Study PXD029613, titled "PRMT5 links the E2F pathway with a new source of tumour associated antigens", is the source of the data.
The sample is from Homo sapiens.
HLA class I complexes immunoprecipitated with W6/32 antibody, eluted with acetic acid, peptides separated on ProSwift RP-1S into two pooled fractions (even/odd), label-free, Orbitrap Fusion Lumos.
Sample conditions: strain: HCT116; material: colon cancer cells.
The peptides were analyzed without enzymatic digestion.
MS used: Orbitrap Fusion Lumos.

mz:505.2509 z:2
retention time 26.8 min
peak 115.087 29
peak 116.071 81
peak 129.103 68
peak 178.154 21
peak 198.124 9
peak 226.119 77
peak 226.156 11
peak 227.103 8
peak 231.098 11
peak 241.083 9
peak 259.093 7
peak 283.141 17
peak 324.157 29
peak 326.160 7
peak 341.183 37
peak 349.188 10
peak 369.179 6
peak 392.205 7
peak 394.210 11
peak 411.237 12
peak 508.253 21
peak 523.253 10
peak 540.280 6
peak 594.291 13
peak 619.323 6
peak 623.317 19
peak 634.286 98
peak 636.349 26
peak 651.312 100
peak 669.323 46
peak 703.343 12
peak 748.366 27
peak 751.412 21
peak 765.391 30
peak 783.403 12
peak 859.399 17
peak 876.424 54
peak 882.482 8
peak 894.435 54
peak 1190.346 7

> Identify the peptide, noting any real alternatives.
EEKPGQPQP
Est. probability: 99%

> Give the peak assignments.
{"116.071": "y1 +P", "341.183": "y3 +PQ", "623.317": "y6 +PGQ", "751.412": "y7 +K", "259.093": "b2 +EE", "669.323": "b6", "894.435": "b8 +PQ", "226.119": "y2-H2O", "227.103": "y2-NH3", "324.157": "y3-NH3", "241.083": "b2-H2O", "369.179": "b3-H2O", "523.253": "b5-H2O", "651.312": "b6-H2O", "326.160": "b6-H2O^2+", "748.366": "b7-H2O", "876.424": "b8-H2O", "231.098": "a2", "226.156": "int KP", "283.141": "int PGQ", "411.237": "int KPGQ", "508.253": "int PGQPQ"}

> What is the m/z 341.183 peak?
The ion observed at m/z 341.183 is y3. It represents the last 3 residues (PQP), charge 1+.

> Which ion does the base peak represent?
m/z 651.312: b6-H2O, the first 6 residues (EEKPGQ), charge 1+ after loss of water.